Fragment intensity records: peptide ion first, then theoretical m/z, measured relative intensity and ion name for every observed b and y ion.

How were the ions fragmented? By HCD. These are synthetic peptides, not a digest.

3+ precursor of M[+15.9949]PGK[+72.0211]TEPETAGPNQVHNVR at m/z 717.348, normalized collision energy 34
1418.71 , 12 y13
1321.66 , 10 y12
1192.62 , 20 y11
1187.52 , 11 b11
1091.57 , 39 y10
1020.53 , 100 y9
963.51 , 65 y8
958.42 , 13 b8
953.47 , 8 y17++
866.46 , 32 y7
824.91 , 10 y15++
774.38 , 10 y14++
752.42 , 30 y6
732.32 , 38 b6
709.86 , 78 y13++
624.36 , 44 y5
603.28 , 9 b5
596.81 , 17 y11++
546.29 , 20 y10++
530.24 , 11 b9++
525.29 , 86 y4
510.77 , 72 y9++
502.23 , 7 b4
482.26 , 44 y8++
388.23 , 37 y3
302.12 , 9 b3
274.19 , 13 y2
263.15 , 18 y4++
245.10 , 16 b2
175.12 , 31 y1

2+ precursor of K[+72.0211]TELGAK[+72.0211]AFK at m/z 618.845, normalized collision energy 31
1090.58 , 1 b9
1036.57 , 59 y9
943.51 , 1 b8
935.52 , 91 y8
872.47 , 4 b7
806.48 , 57 y7
693.39 , 100 y6
672.36 , 6 b6
636.37 , 13 y5
601.32 , 12 b5
565.33 , 19 y4
544.30 , 11 b4
431.21 , 64 b3
403.74 , 1 y7++
365.22 , 29 y3
336.68 , 1 b6++
302.17 , 68 b2
294.18 , 30 y2
147.11 , 58 y1

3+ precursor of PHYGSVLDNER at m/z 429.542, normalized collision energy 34
754.39 , 1 b7
745.38 , 2 y6
646.32 , 44 y5
641.30 , 12 b6
542.24 , 22 b5
533.23 , 100 y4
455.20 , 7 b4
418.20 , 52 y3
398.18 , 7 b3
323.66 , 1 y5++
304.16 , 7 y2
235.12 , 58 b2
175.12 , 36 y1

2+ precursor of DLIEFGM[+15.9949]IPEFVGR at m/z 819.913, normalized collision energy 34
1410.71 , 2 y12
1297.62 , 19 y11
1168.58 , 25 y10
1021.51 , 30 y9
964.49 , 7 y8
822.37 , 3 b7
817.46 , 21 y7
704.37 , 100 y6
675.33 , 3 b6
607.32 , 3 y5
478.28 , 11 y4
471.24 , 10 b4
342.20 , 19 b3
331.21 , 7 y3
232.14 , 18 y2
229.12 , 56 b2
175.12 , 15 y1

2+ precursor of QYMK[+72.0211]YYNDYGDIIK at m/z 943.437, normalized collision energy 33
1594.75 , 15 y12
1463.71 , 24 y11
1263.59 , 68 y10
1100.53 , 70 y9
937.46 , 100 y8
823.42 , 27 y7
708.39 , 56 y6
545.33 , 28 y5
423.17 , 38 b3
373.28 , 12 y3
292.13 , 52 b2
260.20 , 40 y2
147.11 , 47 y1

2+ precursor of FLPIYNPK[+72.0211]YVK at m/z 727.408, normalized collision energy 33
1193.66 , 39 y9
1096.60 , 22 y8
983.52 , 100 y7
820.46 , 24 y6
706.41 , 52 y5
609.36 , 3 y4
597.33 , 27 y9++
409.24 , 7 y3
261.16 , 13 b2
246.18 , 4 y2
147.11 , 17 y1

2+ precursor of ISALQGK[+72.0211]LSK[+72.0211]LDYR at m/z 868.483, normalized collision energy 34
1464.81 , 9 y11
1351.72 , 38 y10
1223.66 , 100 y9
1166.64 , 15 y8
966.53 , 45 y7
883.52 , 6 b8
853.44 , 42 y6
770.44 , 4 b7
766.41 , 12 y5
570.32 , 2 b6
566.29 , 9 y4
513.30 , 3 b5
453.21 , 10 y3
385.24 , 5 b4
338.18 , 60 y2
272.16 , 25 b3
201.12 , 9 b2
175.12 , 32 y1